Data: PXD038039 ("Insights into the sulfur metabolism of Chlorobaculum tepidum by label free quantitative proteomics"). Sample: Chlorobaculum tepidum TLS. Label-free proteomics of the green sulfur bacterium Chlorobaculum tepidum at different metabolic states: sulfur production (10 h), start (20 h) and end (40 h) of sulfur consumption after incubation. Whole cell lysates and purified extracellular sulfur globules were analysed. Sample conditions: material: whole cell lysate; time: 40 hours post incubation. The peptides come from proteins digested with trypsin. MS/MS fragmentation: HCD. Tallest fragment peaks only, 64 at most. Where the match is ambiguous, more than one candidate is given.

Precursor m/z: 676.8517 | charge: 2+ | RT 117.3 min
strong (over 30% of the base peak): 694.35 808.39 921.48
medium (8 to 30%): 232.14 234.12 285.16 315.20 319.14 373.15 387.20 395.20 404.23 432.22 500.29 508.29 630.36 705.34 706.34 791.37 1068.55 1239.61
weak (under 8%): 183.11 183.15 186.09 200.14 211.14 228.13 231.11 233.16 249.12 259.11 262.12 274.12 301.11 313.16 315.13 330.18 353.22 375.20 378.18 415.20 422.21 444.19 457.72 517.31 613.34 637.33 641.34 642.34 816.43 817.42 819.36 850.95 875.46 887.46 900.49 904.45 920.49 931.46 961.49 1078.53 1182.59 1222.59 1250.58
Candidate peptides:
* LGNFINGELYGR (prob. 0.99)
Mods: none
Mass error: +0.3 ppm
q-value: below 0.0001
Protein match: Phosphatidylglycerol--prolipoprotein diacylglyceryl transferase (lgt, Q8KDG0)
Neutral mass: 1351.689 Da
Marked peaks: 808.39 [y7]; 921.48 [y8]; 694.35 [y6]; 285.16 [b3]; 1068.55 [y9]; 404.23 [a4]; 791.37 [y7-NH3]; 508.29 [y4]; 1239.61 [y11]; 432.22 [b4]; 234.12 [internal NF-CO]; 395.20 [y3]; 319.14 [internal GNF]; 232.14 [y2]; 262.12 [internal NF]; 641.34 [b6-H2O]; 904.45 [y8-NH3]; 637.33 [y5]; 1182.59 [y10]; 375.20 [internal NFI]; 1222.59 [y11-NH3]; 415.20 [b4-NH3]; 228.13 [internal IN]; 200.14 [internal IN-CO]; 378.18 [y3-NH3]; 301.11 [internal NGE]